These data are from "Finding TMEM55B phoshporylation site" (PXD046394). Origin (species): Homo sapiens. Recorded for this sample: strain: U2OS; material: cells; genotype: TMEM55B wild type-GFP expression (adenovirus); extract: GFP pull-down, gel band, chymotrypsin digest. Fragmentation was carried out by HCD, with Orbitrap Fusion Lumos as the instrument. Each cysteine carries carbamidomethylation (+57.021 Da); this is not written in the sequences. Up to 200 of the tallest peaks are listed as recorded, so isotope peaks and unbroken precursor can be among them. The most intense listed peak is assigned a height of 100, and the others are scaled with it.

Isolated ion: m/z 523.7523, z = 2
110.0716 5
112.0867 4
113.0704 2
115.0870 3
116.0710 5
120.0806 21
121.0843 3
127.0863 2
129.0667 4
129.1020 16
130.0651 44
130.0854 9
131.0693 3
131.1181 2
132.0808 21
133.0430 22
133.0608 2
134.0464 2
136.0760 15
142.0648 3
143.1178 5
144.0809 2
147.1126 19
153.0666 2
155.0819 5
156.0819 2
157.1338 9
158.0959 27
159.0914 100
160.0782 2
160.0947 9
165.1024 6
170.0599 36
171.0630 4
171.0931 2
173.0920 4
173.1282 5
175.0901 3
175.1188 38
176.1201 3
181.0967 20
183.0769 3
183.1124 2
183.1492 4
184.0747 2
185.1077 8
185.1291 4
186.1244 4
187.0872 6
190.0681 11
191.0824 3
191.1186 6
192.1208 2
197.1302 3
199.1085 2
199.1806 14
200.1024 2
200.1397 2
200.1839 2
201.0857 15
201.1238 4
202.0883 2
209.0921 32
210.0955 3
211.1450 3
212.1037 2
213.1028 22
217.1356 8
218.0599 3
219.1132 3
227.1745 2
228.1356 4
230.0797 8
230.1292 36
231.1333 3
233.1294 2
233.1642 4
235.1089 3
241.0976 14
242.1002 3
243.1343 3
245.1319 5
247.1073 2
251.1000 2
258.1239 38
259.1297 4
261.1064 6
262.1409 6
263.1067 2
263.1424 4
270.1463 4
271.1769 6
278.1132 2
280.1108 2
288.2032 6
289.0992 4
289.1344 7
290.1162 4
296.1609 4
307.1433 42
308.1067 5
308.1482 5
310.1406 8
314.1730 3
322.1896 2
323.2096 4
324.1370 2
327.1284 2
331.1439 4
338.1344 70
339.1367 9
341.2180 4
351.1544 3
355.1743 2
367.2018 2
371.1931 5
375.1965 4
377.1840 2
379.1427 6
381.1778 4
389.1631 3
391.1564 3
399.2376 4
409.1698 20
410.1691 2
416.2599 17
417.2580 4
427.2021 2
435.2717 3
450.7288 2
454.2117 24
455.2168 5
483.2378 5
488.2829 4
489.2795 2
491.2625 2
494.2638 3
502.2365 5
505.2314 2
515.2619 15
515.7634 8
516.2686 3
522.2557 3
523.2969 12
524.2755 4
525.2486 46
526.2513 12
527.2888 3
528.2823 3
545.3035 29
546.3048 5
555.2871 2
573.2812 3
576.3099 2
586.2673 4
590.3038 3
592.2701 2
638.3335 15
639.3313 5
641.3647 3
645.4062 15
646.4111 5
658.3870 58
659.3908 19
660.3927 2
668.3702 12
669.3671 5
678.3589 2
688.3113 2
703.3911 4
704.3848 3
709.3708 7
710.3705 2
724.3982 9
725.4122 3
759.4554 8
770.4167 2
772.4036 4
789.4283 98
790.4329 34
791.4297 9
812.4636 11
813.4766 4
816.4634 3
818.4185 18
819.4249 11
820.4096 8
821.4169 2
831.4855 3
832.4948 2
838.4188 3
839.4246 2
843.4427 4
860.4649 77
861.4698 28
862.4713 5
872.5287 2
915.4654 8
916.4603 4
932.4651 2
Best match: [-17.0265]-QPEAIAFCK, firm
Precursor mass error: -0.2 ppm | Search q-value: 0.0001 | Taxon: Homo sapiens | Observed mass: 1045.490 Da | Residues the ladder does not order: Q1-P2, I5-A6
Peak assignments: y1 +K = 147.1126, y2 +C = 307.1433, y3 +F = 454.2117, y5 +IA = 638.3335, y6 +A = 709.3708, y7 +E = 838.4188, b2 +[-17.0265]-QP = 209.0921, b3 +E = 338.1344, b4 +A = 409.1698, y1-H2O = 129.1020, y1-NH3 = 130.0854, y2-H2O = 289.1344, y2-NH3 = 290.1162, y7-H2O = 820.4096, b2-H2O = 191.0824, b5-NH3 = 505.2314, a2 = 181.0967, a3 = 310.1406, a4 = 381.1778, int EAI-H2O = 296.1609, int EAI = 314.1730, int AFC = 379.1427, Imm-F = 120.0806, Imm-C(cam) = 133.0430, Imm-F 13C = 121.0843, Imm-C(cam) 13C = 134.0464, b2 13C = 210.0955, y2 13C = 308.1482, b3 13C = 339.1367, b4 13C = 410.1691, y3 13C = 455.2168, y5 13C = 639.3313, y6 13C = 710.3705, y7-H2O 13C = 821.4169, y7 13C = 839.4246
Likely interfering peptide: WAMLEQIR (2+), giving y1 = 175.1188, b2 = 258.1239, y2 = 288.2032, b3 = 389.1631, y3 = 416.2599, y4 = 545.3035, y5 = 658.3870, y6 = 789.4283, y7 = 860.4649